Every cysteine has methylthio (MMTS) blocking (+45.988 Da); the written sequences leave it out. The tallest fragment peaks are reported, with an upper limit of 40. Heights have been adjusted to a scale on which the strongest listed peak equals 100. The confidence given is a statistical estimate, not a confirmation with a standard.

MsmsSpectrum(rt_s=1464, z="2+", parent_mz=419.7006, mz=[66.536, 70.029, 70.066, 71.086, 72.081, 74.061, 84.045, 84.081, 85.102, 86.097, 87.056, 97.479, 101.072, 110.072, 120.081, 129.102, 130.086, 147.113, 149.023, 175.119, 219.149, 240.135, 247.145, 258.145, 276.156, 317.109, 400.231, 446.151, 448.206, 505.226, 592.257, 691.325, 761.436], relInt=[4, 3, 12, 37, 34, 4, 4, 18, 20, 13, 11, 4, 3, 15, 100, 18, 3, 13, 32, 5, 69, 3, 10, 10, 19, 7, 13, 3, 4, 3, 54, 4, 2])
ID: FVSGGDEK
Conf.: 99%
Molecular formula: C36H55N9O14
Mass error: -0.2 ppm
Bond coverage: 6 of 7
Protein match: Elongator complex protein 2 (ELP2, P42935)
Protein's organism: Saccharomyces cerevisiae
Neutral mass: 837.387 Da
Residues whose order the peaks leave open: G5-D6
Ion assignments:
- 147.113: y1
- 276.156: y2
- 448.206: y4
- 505.226: y5
- 592.257: y6
- 691.325: y7
- 247.145: b2
- 129.102: y1-H2O
- 130.086: y1-NH3
- 258.145: y2-H2O
- 219.149: a2
- 317.109: int SGGD
- 72.081: imm V
- 84.045: imm E-H2O
- 84.081: imm K-NH3
- 120.081: imm F

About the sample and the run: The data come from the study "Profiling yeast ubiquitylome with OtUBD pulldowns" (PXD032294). Species sampled: Saccharomyces cerevisiae. Yeast grown in YPD to mid-log phase and lysed by cryogrinding with NEM. Lysate was native or urea-denatured, then pulled down with OtUBD or control resin and eluted with glycine pH 2.5. Proteins were MMTS-alkylated, trypsin-digested and analysed by LC-MS/MS on a Q Exactive. Digested with trypsin. Tandem mass spectra were obtained on Q Exactive.